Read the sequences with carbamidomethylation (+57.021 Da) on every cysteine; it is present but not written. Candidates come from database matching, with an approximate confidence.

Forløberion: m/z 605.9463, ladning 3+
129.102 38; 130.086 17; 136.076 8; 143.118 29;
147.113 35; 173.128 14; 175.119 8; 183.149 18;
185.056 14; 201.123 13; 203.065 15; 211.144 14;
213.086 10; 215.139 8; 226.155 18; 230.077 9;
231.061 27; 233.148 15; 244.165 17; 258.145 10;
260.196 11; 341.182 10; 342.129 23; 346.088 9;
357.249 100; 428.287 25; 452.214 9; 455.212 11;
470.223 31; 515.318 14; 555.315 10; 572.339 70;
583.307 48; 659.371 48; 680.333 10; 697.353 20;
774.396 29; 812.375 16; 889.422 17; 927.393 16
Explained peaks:
147.113 → y1 +K
260.196 → y2 +L
357.249 → y3 +P
428.287 → y4 +A
515.318 → y5 +S
572.339 → y6 +G
659.371 → y7 +S
774.396 → y8 +D
889.422 → y9 +D
226.155 → b2 +KP
341.182 → b3 +D
470.223 → b4 +E
583.307 → b5 +I
697.353 → b6 +N
812.375 → b7 +D
129.102 → y1-H2O
130.086 → y1-NH3
555.315 → y6-NH3
452.214 → b4-H2O
183.149 → int. PL-CO
185.056 → int. DS-H2O
203.065 → int. DS
211.144 → int. PL
213.086 → int. PD
230.077 → int. ND
231.061 → int. DD
342.129 → int. PDE
346.088 → int. DDD
455.212 → int. PDEI
Peptide call: KPDEINDDDDSGSAPLK
Confidence: almost certain, 99%
PTMs: none
Chemical formula: C74H118N20O33
Precursor mass error: +0.0 ppm
Intensity explained: 83%
Backbone bonds with an ion: 15 of 16
Neutral mass: 1814.817 Da
Residues whose order the peaks leave open: K1-P2

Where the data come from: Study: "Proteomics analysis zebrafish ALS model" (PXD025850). The sample is from Danio rerio. Sample conditions: material: whole larvae; time: 6 days post fertilization. Enzyme: trypsin. Instrument of acquisition: Q Exactive.